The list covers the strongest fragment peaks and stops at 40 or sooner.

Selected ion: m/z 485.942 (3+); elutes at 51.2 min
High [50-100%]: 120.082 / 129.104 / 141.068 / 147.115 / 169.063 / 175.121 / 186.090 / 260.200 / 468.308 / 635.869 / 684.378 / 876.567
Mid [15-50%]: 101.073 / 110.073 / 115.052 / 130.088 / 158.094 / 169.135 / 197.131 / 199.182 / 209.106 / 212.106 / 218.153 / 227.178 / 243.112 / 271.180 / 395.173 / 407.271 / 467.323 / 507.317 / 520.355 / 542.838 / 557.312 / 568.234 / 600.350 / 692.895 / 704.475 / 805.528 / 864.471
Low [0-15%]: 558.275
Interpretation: ANADAHATALLFLK (0.99)
Molecular formula: C66H106N18O19
Monoisotopic mass: 1454.7882 Da
Matched intensity: 68%
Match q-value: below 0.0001
Residues the ladder does not order: A9-L10
Interpreted peaks: 147.115 = y1 +K | 260.200 = y2 +L | 407.271 = y3 +F | 520.355 = y4 +L | 704.475 = y6 +AL | 805.528 = y7 +T | 876.567 = y8 +A | 507.317 = y9++ +H | 542.838 = y10++ +A | 600.350 = y11++ +D | 635.869 = y12++ +A | 692.895 = y13++ +N | 186.090 = b2 +AN | 129.104 = y1-H2O | 130.088 = y1-NH3 | 684.378 = y13-NH3++ | 169.063 = b2-NH3 | 158.094 = a2 | 199.182 = int LL-CO | 209.106 = int AH | 227.178 = int LL | 395.173 = int ADAH | 110.073 = immonium H | 120.082 = immonium F

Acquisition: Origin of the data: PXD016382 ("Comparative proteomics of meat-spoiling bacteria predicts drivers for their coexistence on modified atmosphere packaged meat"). Recorded for this sample: material: bacterial cells; medium: meat simulation medium; time: exponential growth phase. Protease used: trypsin. Acquired on Q Exactive HF-X with HCD.